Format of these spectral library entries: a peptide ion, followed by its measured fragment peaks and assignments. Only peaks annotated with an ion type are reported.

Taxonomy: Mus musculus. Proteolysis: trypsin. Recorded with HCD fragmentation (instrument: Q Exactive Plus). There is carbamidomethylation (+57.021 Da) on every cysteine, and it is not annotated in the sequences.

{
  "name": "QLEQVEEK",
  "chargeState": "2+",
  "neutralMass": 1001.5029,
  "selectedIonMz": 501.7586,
  "ions": [
  {"mz": 72.08, "intensity": 24, "assignment": "V immonium"},
  {"mz": 84.04, "intensity": 46, "assignment": "E-H2O immonium"},
  {"mz": 84.08, "intensity": 54, "assignment": "K-NH3 immonium"},
  {"mz": 86.10, "intensity": 84, "assignment": "L/I immonium"},
  {"mz": 101.07, "intensity": 39, "assignment": "a1"},
  {"mz": 102.06, "intensity": 67, "assignment": "E immonium"},
  {"mz": 129.10, "intensity": 100, "assignment": "y1-H2O"},
  {"mz": 130.09, "intensity": 37, "assignment": "y1-NH3"},
  {"mz": 147.11, "intensity": 96, "assignment": "y1"},
  {"mz": 214.15, "intensity": 48, "assignment": "a2"},
  {"mz": 224.14, "intensity": 32, "assignment": "b2-H2O"},
  {"mz": 225.12, "intensity": 32, "assignment": "b2-NH3"},
  {"mz": 242.15, "intensity": 30, "assignment": "b2"},
  {"mz": 258.14, "intensity": 38, "assignment": "y2-H2O"},
  {"mz": 276.15, "intensity": 51, "assignment": "y2"},
  {"mz": 387.19, "intensity": 40, "assignment": "y3-H2O"},
  {"mz": 405.20, "intensity": 36, "assignment": "y3"},
  {"mz": 492.75, "intensity": 23, "assignment": "p-H2O++"},
  {"mz": 504.27, "intensity": 33, "assignment": "y4"},
  {"mz": 615.30, "intensity": 31, "assignment": "y5-NH3"},
  {"mz": 632.33, "intensity": 29, "assignment": "y5"},
  {"mz": 709.35, "intensity": 33, "assignment": "b6-H2O"},
  {"mz": 761.36, "intensity": 64, "assignment": "y6"}
]
}
Confidence in the match: 0.99

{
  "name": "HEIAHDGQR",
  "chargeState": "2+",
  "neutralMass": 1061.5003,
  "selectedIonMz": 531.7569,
  "ions": [
  {"mz": 110.07, "intensity": 100, "assignment": "H immonium"},
  {"mz": 175.12, "intensity": 23, "assignment": "y1"},
  {"mz": 239.11, "intensity": 17, "assignment": "a2"},
  {"mz": 267.11, "intensity": 60, "assignment": "b2"},
  {"mz": 360.20, "intensity": 59, "assignment": "y3"},
  {"mz": 683.32, "intensity": 58, "assignment": "y6"},
  {"mz": 796.41, "intensity": 60, "assignment": "y7"},
  {"mz": 925.45, "intensity": 16, "assignment": "y8"}
]
}
Confidence in the match: 0.99

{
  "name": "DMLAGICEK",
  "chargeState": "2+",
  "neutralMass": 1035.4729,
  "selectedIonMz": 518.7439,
  "ions": [
  {"mz": 84.05, "intensity": 5, "assignment": "E-H2O immonium"},
  {"mz": 84.08, "intensity": 18, "assignment": "K-NH3 immonium"},
  {"mz": 86.10, "intensity": 100, "assignment": "L/I immonium"},
  {"mz": 88.04, "intensity": 5, "assignment": "a1"},
  {"mz": 102.06, "intensity": 3, "assignment": "E immonium"},
  {"mz": 104.05, "intensity": 3, "assignment": "M immonium"},
  {"mz": 129.10, "intensity": 31, "assignment": "y1-H2O"},
  {"mz": 130.09, "intensity": 10, "assignment": "y1-NH3"},
  {"mz": 133.04, "intensity": 3, "assignment": "C(cam) immonium"},
  {"mz": 147.11, "intensity": 17, "assignment": "y1"},
  {"mz": 219.08, "intensity": 32, "assignment": "a2"},
  {"mz": 247.07, "intensity": 23, "assignment": "b2"},
  {"mz": 258.14, "intensity": 3, "assignment": "y2-H2O"},
  {"mz": 360.16, "intensity": 3, "assignment": "b3"},
  {"mz": 436.18, "intensity": 10, "assignment": "y3"},
  {"mz": 606.29, "intensity": 12, "assignment": "y5"},
  {"mz": 677.33, "intensity": 21, "assignment": "y6"},
  {"mz": 790.41, "intensity": 10, "assignment": "y7"}
]
}
Confidence in the match: 0.99